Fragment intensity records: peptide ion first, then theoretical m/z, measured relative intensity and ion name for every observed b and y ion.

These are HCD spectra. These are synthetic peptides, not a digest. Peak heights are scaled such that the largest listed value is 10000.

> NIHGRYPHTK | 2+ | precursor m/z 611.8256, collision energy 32
147.113 <4846> = y1
228.134 <5840> = b2
248.160 <6196> = y2
488.249 <921> = b8^2
498.262 <552> = y8^2
538.773 <934> = b9^2
975.491 <1177> = b8
995.517 <10000> = y8

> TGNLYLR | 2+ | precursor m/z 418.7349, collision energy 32
159.076 <3357> = b2
175.119 <10000> = y1
273.119 <2356> = b3
288.203 <2654> = y2
451.266 <4937> = y3
564.350 <3496> = y4
678.393 <3997> = y5
735.415 <3679> = y6

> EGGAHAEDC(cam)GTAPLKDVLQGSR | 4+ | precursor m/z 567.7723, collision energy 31
175.119 <1013> = y1
187.071 <299> = b2
224.119 <168> = y4^2
244.093 <244> = b3
262.151 <153> = y2
280.661 <244> = y5^2
319.172 <2371> = y3
371.552 <1432> = y10^3
384.151 <314> = b8^2
447.231 <3689> = y4
451.756 <1632> = y8^2
501.265 <151> = y14^3
508.298 <754> = y9^2
556.825 <10000> = y10^2
560.315 <1783> = y5
592.343 <3467> = y11^2
642.867 <936> = y12^2
651.986 <316> = y18^3
659.383 <806> = y6
671.378 <2393> = y13^2
675.665 <271> = y19^3
694.673 <210> = y20^3
713.680 <316> = y21^3
751.393 <261> = y14^2
767.295 <275> = b8
774.410 <2209> = y7
805.349 <337> = b16^2
854.883 <159> = b17^2
873.428 <114> = y16^2
902.505 <1127> = y8
984.348 <158> = b10
1015.589 <235> = y9
1112.642 <266> = y10
1156.432 <130> = b12

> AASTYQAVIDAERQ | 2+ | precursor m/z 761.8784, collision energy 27
143.081 <2705> = b2
147.076 <1360> = y1
230.114 <1394> = b3
303.178 <2329> = y2
331.161 <1396> = b4
432.220 <1489> = y3
494.225 <1582> = b5
503.257 <4172> = y4
515.270 <283> = y9^2
596.801 <559> = y10^2
618.284 <7441> = y5
622.283 <1376> = b6
647.325 <242> = y11^2
688.844 <211> = b13^2
690.841 <193> = y12^2
693.320 <1617> = b7
726.360 <72> = y13^2
731.368 <10000> = y6
792.389 <993> = b8
830.437 <7275> = y7
901.474 <8506> = y8
905.473 <238> = b9
1020.500 <94> = b10
1029.532 <6143> = y9
1091.537 <41> = b11
1192.596 <3030> = y10
1220.579 <52> = b12
1293.643 <674> = y11
1376.680 <302> = b13
1380.675 <630> = y12
1451.713 <26> = y13

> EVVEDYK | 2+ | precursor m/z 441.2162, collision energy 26
147.113 <1332> = y1
229.118 <2622> = b2
310.176 <8364> = y2
327.161 <3884> = y5^2
328.187 <114> = b3
376.695 <147> = y6^2
425.203 <3909> = y3
457.229 <34> = b4
554.246 <9883> = y4
572.256 <53> = b5
653.314 <10000> = y5
752.383 <335> = y6

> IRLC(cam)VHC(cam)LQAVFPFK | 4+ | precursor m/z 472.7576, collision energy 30
147.113 <3010> = y1
196.121 <287> = y3^2
269.655 <375> = y4^2
294.181 <2489> = y2
390.221 <1400> = b6^2
391.234 <7988> = y3
470.236 <6284> = b7^2
526.778 <5425> = b8^2
538.302 <7109> = y4
590.808 <10000> = b9^2
592.313 <1158> = y14^3
626.326 <8076> = b10^2
637.371 <1201> = y5
642.376 <567> = b5
708.408 <1317> = y6
779.435 <1156> = b6

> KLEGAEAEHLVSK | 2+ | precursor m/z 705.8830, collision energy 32
147.113 <1963> = y1
234.145 <5761> = y2
242.186 <1741> = b2
333.213 <3763> = y3
371.229 <1915> = b3
446.297 <1650> = y4
483.238 <10000> = b9^2
499.287 <626> = b5
520.772 <451> = y10^2
539.780 <4644> = b10^2
583.356 <2093> = y5
585.293 <948> = y11^2
589.314 <1854> = b11^2
628.330 <739> = b6
632.830 <1287> = b12^2
641.836 <997> = y12^2
699.367 <485> = b7
712.399 <959> = y6
783.436 <1985> = y7
828.410 <2403> = b8
912.479 <1539> = y8
965.469 <2491> = b9
983.516 <983> = y9
1040.537 <4649> = y10
1078.553 <2753> = b10
1169.580 <5931> = y11
1177.621 <2710> = b11
1264.653 <542> = b12
1282.664 <3104> = y12

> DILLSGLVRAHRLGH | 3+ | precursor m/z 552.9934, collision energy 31
156.077 <1182> = y1
229.118 <3469> = b2
326.182 <58> = y3
342.202 <1639> = b3
423.744 <60> = y7^2
455.286 <163> = b4
473.278 <94> = y8^2
482.283 <32> = y4
529.820 <135> = y9^2
558.331 <1355> = y10^2
601.847 <7266> = y11^2
619.342 <77> = y5
658.389 <7573> = y12^2
690.379 <83> = y6
714.931 <10000> = y13^2

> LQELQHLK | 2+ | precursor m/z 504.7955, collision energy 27
147.113 <805> = y1
242.150 <4622> = b2
260.197 <651> = y2
371.193 <1222> = b3
384.224 <44> = y6^2
397.256 <1121> = y3
431.743 <29> = b7^2
448.253 <2025> = y7^2
484.277 <248> = b4
525.314 <873> = y4
612.335 <119> = b5
638.398 <2162> = y5
767.441 <10000> = y6
862.478 <547> = b7
895.500 <1088> = y7